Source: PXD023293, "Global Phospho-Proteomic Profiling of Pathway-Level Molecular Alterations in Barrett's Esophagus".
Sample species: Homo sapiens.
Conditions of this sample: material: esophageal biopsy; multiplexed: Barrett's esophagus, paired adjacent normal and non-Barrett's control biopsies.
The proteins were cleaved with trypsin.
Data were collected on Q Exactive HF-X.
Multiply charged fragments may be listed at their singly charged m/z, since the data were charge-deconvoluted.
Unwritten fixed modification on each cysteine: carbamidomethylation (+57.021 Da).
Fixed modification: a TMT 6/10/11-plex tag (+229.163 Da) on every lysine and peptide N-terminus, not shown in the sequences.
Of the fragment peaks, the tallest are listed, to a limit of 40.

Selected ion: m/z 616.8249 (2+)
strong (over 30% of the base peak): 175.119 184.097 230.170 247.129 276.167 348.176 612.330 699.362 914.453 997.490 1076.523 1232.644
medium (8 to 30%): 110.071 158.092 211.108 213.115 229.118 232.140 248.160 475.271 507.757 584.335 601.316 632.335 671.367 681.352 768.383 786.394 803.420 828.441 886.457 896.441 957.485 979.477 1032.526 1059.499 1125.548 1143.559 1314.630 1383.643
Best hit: NQELNETR
ID confidence: 70%
Explained peaks: 158.092 y1-NH3+ | 175.119 y1+ | 230.170 cleaved tag | 276.167 y2+ | 601.316 b3+ | 632.335 y5+ | 828.441 b5+ | 957.485 b6+ | 1232.644 precursor+